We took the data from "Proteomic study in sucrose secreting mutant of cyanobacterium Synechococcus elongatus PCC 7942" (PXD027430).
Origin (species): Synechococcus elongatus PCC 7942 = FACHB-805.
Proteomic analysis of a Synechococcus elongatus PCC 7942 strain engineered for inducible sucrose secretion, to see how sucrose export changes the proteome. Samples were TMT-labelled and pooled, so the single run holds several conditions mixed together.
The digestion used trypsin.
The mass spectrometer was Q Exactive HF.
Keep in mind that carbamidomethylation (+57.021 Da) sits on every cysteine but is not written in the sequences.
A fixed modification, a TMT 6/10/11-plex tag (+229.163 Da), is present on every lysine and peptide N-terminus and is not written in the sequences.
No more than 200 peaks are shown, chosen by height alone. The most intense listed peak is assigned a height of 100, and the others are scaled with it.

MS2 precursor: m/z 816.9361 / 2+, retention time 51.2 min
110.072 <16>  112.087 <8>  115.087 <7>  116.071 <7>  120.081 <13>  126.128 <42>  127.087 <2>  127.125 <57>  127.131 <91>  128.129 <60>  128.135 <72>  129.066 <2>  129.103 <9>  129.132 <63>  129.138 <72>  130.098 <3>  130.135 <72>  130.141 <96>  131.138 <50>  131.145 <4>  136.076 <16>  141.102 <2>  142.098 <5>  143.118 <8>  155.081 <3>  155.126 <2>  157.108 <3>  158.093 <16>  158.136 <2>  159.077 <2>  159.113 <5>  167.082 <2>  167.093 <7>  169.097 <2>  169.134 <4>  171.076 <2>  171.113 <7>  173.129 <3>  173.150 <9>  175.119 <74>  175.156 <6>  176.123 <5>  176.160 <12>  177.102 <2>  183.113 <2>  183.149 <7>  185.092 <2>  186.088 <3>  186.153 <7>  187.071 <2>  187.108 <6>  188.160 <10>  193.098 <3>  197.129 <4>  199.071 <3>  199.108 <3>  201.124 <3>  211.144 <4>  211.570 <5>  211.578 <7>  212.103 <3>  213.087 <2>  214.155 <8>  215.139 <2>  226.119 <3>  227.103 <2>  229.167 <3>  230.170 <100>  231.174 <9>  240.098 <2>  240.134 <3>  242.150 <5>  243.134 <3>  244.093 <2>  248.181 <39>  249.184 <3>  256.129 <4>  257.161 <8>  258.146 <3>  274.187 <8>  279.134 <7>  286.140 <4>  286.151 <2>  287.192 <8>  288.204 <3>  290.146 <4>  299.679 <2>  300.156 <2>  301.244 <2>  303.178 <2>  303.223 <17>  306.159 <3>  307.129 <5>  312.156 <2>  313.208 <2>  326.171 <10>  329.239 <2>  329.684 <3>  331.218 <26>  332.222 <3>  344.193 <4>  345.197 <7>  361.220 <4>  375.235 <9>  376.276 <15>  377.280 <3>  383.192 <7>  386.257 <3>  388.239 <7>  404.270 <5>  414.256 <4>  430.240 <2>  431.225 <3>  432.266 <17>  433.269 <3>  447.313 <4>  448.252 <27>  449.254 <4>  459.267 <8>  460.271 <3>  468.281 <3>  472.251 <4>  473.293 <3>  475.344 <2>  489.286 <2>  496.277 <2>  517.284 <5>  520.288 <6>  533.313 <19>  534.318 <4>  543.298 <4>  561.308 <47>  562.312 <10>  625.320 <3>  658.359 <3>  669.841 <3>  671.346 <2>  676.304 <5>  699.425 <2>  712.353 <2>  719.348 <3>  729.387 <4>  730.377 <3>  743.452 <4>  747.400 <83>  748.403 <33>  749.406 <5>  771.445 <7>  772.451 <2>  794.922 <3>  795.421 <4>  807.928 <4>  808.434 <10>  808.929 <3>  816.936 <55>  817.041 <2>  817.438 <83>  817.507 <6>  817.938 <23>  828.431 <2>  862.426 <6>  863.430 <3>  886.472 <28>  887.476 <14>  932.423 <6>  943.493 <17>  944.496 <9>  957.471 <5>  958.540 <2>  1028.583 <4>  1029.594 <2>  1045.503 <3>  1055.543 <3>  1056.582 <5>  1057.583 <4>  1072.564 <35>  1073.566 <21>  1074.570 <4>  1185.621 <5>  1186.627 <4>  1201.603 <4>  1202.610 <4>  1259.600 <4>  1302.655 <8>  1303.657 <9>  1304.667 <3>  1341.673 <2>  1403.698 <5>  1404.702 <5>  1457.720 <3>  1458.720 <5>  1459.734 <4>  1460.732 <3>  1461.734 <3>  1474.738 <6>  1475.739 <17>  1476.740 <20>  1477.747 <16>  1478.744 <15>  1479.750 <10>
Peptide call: TTEPLDGLESSVR (almost certain)
Modifications: only the fixed ones
Molecular formula: C66[13C]4H118N17[15N]O26
Theoretical neutral mass: 1631.8569 Da
Mass error: +0.4 ppm
Share of listed intensity explained: 74%
Stretches of unproven order: none
Explained peaks: 112.09 [immonium R-NH3]; 126.13 [reporter]; 127.13 [reporter]; 127.13 [reporter]; 128.13 [reporter]; 128.14 [reporter]; 129.13 [reporter]; 129.14 [reporter]; 130.14 [reporter]; 130.14 [reporter]; 131.14 [reporter]; 131.15 [reporter]; 143.12 [int. GL-CO]; 157.11 [y1-H2O]; 158.09 [y1-NH3]; 159.11 [int. SV-CO]; 169.10 [int. SV-H2O]; 171.11 [int. GL]; 175.12 [y1]; 176.12 [y1 iso1]; 183.15 [int. PL-CO]; 187.11 [int. SV]; 199.11 [int. EP-CO]; 211.14 [int. PL]; 215.14 [int. LE-CO]; 227.10 [int. EP]; 230.17 [cleaved tag]; 231.17 [cleaved tag iso1]; 243.13 [int. LE]; 257.16 [y2-NH3]; 274.19 [y2]; 286.14 [int. LDG]; 300.16 [int. GLE]; 303.22 [a1]; 326.17 [int. PLD]; 331.22 [b1]; 332.22 [b1 iso1]; 344.19 [y3-NH3]; 361.22 [y3]; 383.19 [int. PLDG]; 404.27 [a2]; 414.26 [b2-H2O]; 430.24 [y4-H2O]; 431.23 [y4-NH3]; 432.27 [b2]; 433.27 [b2 iso1]; 448.25 [y4]; 449.25 [y4 iso1]; 496.28 [int. PLDGL]; 533.31 [a3]; 534.32 [a3 iso1]; 543.30 [b3-H2O]; 561.31 [b3]; 562.31 [b3 iso1]; 625.32 [int. PLDGLE]; 658.36 [b4]; 729.39 [y7-H2O]; 730.38 [y7-NH3]; 743.45 [a5]; 747.40 [y7]; 748.40 [y7 iso1]; 749.41 [y7 iso2]; 771.45 [b5]; 772.45 [b5 iso1]; 807.93 [prec-H2O++]; 816.94 [prec++]; 817.44 [prec++ iso1]; 817.94 [prec++ iso2]; 862.43 [y8]; 863.43 [y8 iso1]; 886.47 [b6]; 887.48 [b6 iso1]; 943.49 [b7]; 944.50 [b7 iso1]; 1028.58 [a8]; 1029.59 [a8 iso1]; 1055.54 [y10-NH3]; 1056.58 [b8]; 1057.58 [b8 iso1]; 1072.56 [y10]; 1073.57 [y10 iso1]; 1074.57 [y10 iso2]; 1185.62 [b9]; 1186.63 [b9 iso1]; 1201.60 [y11]; 1202.61 [y11 iso1]; 1302.66 [y12]; 1303.66 [y12 iso1]; 1304.67 [y12 iso2]; 1341.67 [b11-H2O]